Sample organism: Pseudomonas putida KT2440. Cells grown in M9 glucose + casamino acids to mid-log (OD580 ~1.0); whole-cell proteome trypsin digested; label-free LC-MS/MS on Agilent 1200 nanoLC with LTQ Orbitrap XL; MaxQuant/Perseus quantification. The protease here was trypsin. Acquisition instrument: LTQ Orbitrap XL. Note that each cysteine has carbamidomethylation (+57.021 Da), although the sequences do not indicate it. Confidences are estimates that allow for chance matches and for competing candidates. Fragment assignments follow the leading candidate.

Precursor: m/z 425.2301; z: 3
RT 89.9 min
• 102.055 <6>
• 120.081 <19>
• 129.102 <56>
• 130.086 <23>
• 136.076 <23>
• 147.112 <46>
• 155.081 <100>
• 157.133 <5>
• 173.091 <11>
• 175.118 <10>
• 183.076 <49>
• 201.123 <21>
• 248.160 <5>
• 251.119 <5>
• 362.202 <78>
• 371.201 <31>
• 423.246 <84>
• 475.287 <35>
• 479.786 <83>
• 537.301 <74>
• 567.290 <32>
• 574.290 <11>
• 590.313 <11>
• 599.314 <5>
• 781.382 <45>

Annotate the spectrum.
147.112 y(1) | 248.160 y(2) | 362.202 y(4) | 475.287 y(5) | 590.313 y(6) | 423.246 y(8)^2 | 479.786 y(9)^2 | 537.301 y(10)^2 | 129.102 y(1)-H2O | 130.086 y(1)-NH3 | 183.076 b(2)-H2O | 567.290 b(5)-H2O | 781.382 b(7)-H2O | 102.055 a(1) | 173.091 a(2) | 371.201 internal-RVD

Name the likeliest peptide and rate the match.
EADIRVDLGGTK
How sure: 99%

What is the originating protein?
Biotin carboxylase (mccA, Q88FM2), residues 48 to 59.

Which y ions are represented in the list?
y1, y2, y4, y5, y6, y8, y9 and y10.